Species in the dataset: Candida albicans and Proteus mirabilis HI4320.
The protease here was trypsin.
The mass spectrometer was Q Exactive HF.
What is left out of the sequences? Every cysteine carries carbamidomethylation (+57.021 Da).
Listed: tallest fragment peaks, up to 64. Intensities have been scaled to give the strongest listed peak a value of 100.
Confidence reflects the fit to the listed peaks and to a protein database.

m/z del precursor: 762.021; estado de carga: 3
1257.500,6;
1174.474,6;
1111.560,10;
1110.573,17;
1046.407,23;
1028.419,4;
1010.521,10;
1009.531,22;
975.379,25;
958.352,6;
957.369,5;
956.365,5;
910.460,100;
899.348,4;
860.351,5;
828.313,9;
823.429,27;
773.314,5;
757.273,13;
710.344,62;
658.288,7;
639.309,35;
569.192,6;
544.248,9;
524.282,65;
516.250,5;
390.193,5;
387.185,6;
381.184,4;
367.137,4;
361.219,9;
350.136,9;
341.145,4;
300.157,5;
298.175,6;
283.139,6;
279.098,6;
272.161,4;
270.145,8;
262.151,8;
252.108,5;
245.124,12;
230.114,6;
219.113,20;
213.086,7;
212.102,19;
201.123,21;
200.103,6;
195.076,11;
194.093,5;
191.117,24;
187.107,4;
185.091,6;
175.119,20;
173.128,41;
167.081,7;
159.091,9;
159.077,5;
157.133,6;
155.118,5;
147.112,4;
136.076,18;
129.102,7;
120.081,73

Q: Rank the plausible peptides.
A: FASTHNDSDAQTVSLADYVSR
Probability: 0.99

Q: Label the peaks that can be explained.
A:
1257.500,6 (b(12)-H2O);
1174.474,6 (b(11));
1111.560,10 (none);
1110.573,17 (y(10));
1046.407,23 (b(10));
1028.419,4 (none);
1010.521,10 (none);
1009.531,22 (y(9));
975.379,25 (b(9));
958.352,6 (b(9)-NH3);
957.369,5 (b(9)-H2O);
956.365,5 (none);
910.460,100 (y(8));
899.348,4 (none);
860.351,5 (b(8));
828.313,9 (none);
823.429,27 (y(7));
773.314,5 (b(7));
757.273,13 (none);
710.344,62 (y(6));
658.288,7 (b(6));
639.309,35 (y(5));
569.192,6 (none);
544.248,9 (b(5));
524.282,65 (y(4));
516.250,5 (none);
390.193,5 (none);
387.185,6 (int SLAD);
381.184,4 (none);
367.137,4 (int HND);
361.219,9 (y(3));
350.136,9 (int ADY);
341.145,4 (none);
300.157,5 (int LAD);
298.175,6 (none);
283.139,6 (none);
279.098,6 (int DY);
272.161,4 (int SLA);
270.145,8 (none);
262.151,8 (y(2));
252.108,5 (int HN);
245.124,12 (y(2)-NH3);
230.114,6 (int QT);
219.113,20 (b(2));
213.086,7 (none);
212.102,19 (int QT-H2O);
201.123,21 (int TV);
200.103,6 (int AQ);
195.076,11 (none);
194.093,5 (none);
191.117,24 (a(2));
187.107,4 (int VS);
185.091,6 (none);
175.119,20 (y(1));
173.128,41 (int TV-CO);
167.081,7 (none);
159.091,9 (none);
159.077,5 (int AS);
157.133,6 (none);
155.118,5 (none);
147.112,4 (none);
136.076,18 (imm Y);
129.102,7 (none);
120.081,73 (imm F)

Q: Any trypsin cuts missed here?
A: None were missed.

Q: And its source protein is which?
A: Chaperone protein HtpG (htpG, B4F1Q3, Proteus mirabilis), residues 402 to 422.